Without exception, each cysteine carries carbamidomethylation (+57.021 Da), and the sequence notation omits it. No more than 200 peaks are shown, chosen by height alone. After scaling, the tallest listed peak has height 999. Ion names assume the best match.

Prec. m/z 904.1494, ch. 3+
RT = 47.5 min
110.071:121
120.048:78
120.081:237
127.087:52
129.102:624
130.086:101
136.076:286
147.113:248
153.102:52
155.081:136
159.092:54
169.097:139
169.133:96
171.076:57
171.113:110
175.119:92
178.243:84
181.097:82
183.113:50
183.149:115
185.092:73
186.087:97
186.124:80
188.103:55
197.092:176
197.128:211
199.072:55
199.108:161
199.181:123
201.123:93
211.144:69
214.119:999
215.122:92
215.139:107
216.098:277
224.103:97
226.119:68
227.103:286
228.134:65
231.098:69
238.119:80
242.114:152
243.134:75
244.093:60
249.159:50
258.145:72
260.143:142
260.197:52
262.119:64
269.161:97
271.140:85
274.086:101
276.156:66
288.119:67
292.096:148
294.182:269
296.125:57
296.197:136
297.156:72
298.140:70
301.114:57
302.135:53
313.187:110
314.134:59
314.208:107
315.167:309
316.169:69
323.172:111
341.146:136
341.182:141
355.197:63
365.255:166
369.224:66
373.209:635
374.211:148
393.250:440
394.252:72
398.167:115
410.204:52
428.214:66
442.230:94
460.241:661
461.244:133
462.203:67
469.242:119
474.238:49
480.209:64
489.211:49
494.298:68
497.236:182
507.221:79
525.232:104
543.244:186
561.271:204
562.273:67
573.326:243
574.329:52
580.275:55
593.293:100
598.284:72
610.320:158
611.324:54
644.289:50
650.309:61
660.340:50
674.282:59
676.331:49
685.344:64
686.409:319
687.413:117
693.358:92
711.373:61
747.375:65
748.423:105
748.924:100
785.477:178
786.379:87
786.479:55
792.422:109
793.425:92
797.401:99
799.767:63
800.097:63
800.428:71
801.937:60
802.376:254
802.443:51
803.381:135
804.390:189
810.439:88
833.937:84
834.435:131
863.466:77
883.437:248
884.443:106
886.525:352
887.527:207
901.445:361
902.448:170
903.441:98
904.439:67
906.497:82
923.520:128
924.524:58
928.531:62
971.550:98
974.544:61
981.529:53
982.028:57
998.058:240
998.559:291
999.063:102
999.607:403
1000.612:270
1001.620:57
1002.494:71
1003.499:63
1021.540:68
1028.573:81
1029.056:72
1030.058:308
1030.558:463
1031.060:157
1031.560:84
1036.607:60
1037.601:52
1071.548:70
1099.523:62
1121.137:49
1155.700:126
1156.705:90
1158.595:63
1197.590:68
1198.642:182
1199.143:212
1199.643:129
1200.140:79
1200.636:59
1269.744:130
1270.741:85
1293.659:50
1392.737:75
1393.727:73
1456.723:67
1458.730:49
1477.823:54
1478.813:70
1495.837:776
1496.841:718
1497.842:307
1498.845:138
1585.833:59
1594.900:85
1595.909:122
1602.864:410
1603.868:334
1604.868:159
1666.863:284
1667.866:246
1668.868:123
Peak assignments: 147.113 y1+ +K, 276.156 y2+ +E, 373.209 y3+ +P, 460.241 y4+ +S, 573.326 y5+ +I, 686.409 y6+ +L, 785.477 y7+ +V, 886.525 y8+ +T, 999.607 y9+ +L, 1155.700 y11+ +GV, 1269.744 y12+ +N, 1495.837 y14+ +PE, 748.423 y14++, 1594.900 y15+ +V, 1198.642 y23++, 214.119 b2+ +VN, 315.167 b3+ +T, 469.242 b5+ +PG, 129.102 y1-H2O+, 130.086 y1-NH3+, 258.145 y2-H2O+, 355.197 y3-H2O+, 442.230 y4-H2O+, 1477.823 y14-H2O+, 1478.813 y14-NH3+, 197.092 b2-NH3+, 297.156 b3-H2O+, 298.140 b3-NH3+, 1197.590 b12-H2O+, 186.124 a2+, 224.103 PGS-H2O internal, 242.114 PGS internal, 271.140 NGV internal, 296.125 SPE-H2O internal, 296.197 VLT-H2O internal, 301.114 ENG internal, 302.135 VSD internal, 314.134 SPE internal, 314.208 VLT internal, 341.146 PEN internal, 341.182 PGSV internal, 398.167 PENG internal, 428.214 PGSVS internal, 462.203 SDMK internal, 474.238 DMKV internal, 497.236 PENGV internal, 543.244 PGSVSD internal, 610.320 PENGVL internal, 215.122 b2+ 13C, 316.169 b3+ 13C, 374.211 y3+ 13C, 461.244 y4+ 13C, 574.329 y5+ 13C, 611.324 PENGVL internal 13C, 687.413 y6+ 13C, 748.924 y14++ 13C, 786.479 y7+ 13C, 887.527 y8+ 13C, 1000.612 y9+ 13C, 1001.620 y9+ 13C2, 1156.705 y11+ 13C, 1199.143 y23++ 13C, 1199.643 y23++ 13C2, 1200.140 y23++ 13C3, 1270.741 y12+ 13C, 1496.841 y14+ 13C, 1497.842 y14+ 13C2, 1498.845 y14+ 13C3, 1595.909 y15+ 13C
Best candidate: VNTPGSVSDMKVPENGVLTVLISPEK
Conf.: near certain, 99%
Molecular formula: C118H200N30O40S
Precursor error: +0.2 ppm
Intensity explained: 46%
Backbone bonds with an ion: 16 of 25
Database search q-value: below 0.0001
Precursor neutral mass: 2709.426 Da
Residues the ladder does not order: V1-N2, P4-G5, S6-K11, P13-E14, G16-V17

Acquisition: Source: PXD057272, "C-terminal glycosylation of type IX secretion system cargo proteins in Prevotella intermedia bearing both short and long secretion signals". Derived from Prevotella intermedia ATCC 25611 = DSM 20706. Experimental condition: strain: ATCC 25611; medium: brain-heart infusion and tryptic soy broth with hemin, vitamin K and cysteine; time: 24 h growth. The protein sample was treated with trypsin for digestion. Acquired on Orbitrap Fusion Lumos.